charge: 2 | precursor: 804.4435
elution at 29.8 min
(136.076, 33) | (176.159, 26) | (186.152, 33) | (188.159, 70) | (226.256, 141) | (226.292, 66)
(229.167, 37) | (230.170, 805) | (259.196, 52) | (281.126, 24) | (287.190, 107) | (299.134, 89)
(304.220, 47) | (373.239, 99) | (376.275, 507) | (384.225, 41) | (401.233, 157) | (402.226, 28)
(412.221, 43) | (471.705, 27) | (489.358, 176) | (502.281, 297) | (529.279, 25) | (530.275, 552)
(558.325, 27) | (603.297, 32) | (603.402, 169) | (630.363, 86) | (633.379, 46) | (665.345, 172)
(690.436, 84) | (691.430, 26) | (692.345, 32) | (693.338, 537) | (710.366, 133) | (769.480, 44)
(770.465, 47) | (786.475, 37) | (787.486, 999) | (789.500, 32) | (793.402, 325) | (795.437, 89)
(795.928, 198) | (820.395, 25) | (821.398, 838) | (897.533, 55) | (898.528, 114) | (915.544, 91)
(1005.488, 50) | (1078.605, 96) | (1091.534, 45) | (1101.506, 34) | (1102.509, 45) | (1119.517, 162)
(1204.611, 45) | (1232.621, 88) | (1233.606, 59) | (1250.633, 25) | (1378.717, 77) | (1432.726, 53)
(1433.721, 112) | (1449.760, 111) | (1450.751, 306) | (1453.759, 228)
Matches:
1. [+229.1629]-GNEYQPSNIK[+229.1629]	0.99
Modifications: a TMT 6/10/11-plex tag on the N-terminus and a TMT 6/10/11-plex tag on K10
Elemental formula: C65[13C]8H116N16[15N]2O22
Calculated mass: 1606.8721 Da
Bond coverage: 9 of 9
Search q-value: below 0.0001
Protein match: Large ribosomal subunit protein bL34m (MRPL34, Q9BQ48)
Residues: 50-59
Observed mass: 1606.872 Da
Residues the ladder does not order: none
Annotated peaks: Y immonium = 136.076; cleaved tag = 230.170; a1 = 259.196; internal PSN-H2O = 281.126; b1 = 287.190; internal PSN = 299.134; a2 = 373.239; y1 = 376.275; b2 = 401.233; internal PSNI = 412.221; y2 = 489.358; a3 = 502.281; b3 = 530.275; y3 = 603.402; a4 = 665.345; y4 = 690.436; b4 = 693.338; y5-H2O = 769.480; y5-NH3 = 770.465; y5 = 787.486; a5 = 793.402; p-H2O^2 = 795.437; p-NH3^2 = 795.928; b5 = 821.398; y6-H2O = 897.533; y6 = 915.544; b7 = 1005.488; y7 = 1078.605; a8 = 1091.534; b8-H2O = 1101.506; b8-H2O iso1 = 1102.509; b8 = 1119.517

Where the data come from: The analysed material came from Homo sapiens. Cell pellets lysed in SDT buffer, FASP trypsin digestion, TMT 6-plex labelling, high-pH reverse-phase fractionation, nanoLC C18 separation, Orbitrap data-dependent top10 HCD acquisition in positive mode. The sample: strain: SaOS-2; material: osteosarcoma cells; tmt mix: MST4 overexpression and empty vector control, three replicates each. The digestion used trypsin. Setup: Orbitrap Fusion, HCD.